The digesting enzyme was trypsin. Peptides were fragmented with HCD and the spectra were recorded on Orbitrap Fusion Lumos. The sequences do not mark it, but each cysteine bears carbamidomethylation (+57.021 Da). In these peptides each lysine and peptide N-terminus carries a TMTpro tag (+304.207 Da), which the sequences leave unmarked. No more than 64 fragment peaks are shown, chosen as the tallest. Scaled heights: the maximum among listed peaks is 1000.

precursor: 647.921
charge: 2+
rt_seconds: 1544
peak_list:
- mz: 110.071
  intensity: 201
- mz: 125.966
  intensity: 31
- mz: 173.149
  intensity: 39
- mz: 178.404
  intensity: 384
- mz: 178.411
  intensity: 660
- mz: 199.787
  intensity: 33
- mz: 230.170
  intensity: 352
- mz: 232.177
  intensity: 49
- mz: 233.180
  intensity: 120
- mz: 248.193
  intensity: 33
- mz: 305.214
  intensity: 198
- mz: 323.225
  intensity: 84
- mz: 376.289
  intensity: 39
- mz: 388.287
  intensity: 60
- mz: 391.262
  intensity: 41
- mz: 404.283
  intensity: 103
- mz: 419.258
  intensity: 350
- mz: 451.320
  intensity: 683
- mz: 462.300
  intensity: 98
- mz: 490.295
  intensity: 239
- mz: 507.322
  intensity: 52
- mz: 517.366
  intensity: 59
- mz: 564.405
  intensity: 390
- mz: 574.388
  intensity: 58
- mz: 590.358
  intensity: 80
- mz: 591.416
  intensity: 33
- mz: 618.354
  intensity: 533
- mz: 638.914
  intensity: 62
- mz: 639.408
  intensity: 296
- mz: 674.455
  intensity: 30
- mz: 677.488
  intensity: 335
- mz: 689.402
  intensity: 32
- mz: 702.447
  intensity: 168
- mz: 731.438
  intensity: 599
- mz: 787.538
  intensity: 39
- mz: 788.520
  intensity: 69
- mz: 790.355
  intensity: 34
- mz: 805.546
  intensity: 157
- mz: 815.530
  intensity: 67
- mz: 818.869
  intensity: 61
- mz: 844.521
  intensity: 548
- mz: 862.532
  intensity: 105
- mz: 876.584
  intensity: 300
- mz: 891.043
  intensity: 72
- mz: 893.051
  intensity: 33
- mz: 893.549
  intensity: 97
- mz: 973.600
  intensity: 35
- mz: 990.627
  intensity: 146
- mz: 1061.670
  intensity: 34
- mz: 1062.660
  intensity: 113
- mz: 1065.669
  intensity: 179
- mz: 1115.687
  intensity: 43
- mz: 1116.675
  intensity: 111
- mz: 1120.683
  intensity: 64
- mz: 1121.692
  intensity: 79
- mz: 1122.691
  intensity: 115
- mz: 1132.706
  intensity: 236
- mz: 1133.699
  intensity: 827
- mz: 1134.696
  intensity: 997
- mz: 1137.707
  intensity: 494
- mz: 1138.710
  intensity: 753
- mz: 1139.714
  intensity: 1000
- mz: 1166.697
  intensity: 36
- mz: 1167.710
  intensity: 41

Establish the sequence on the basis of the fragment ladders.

With a charge of 2+, the precursor at m/z 647.921 amounts to 1293.827 Da as a neutral molecule.

The y ions, taken from the C-terminus, build up from water plus a proton (19.018):
y1 451.320: +432.302 = K(+304.21)
y2 564.405: +113.085 = L/I
y3 677.488: +113.083 = L/I
y4 805.546: +128.058 = Q
y5 876.584: +71.038 = A
From the last y ion to the whole peptide (MH+): 418.25 = possibly N, or G + G, after taking off the terminal +304.21

b series (read from the N-terminus; start 1.007, a proton):
b? 419.258: +418.251 = possibly N, or G + G, after taking off the terminal +304.21
b? 490.295: +71.037 = A
b? 618.354: +128.059 = Q
b? 731.438: +113.084 = L/I
b? 844.521: +113.083 = L/I
Delta mass, final b ion to full peptide (MH+ minus water): 432.30 = K(+304.21)

Sequence with mass gaps: (418.251 Da)AQLLK. Read L as L or I.

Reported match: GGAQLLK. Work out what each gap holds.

Gap 418.251 -> [TMTpro]-GG (418.250)
Peptide mass: 1293.827 Da (calculated).

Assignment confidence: 0.98
Ion assignments:
305.214 → intact tag
391.262 → a2
419.258 → b2
451.320 → y1
462.300 → a3
490.295 → b3
564.405 → y2
590.358 → a4
618.354 → b4
638.914 → prec-H2O++
639.408 → prec-NH3++
677.488 → y3
731.438 → b5
787.538 → y4-H2O
788.520 → y4-NH3
805.546 → y4
844.521 → b6
876.584 → y5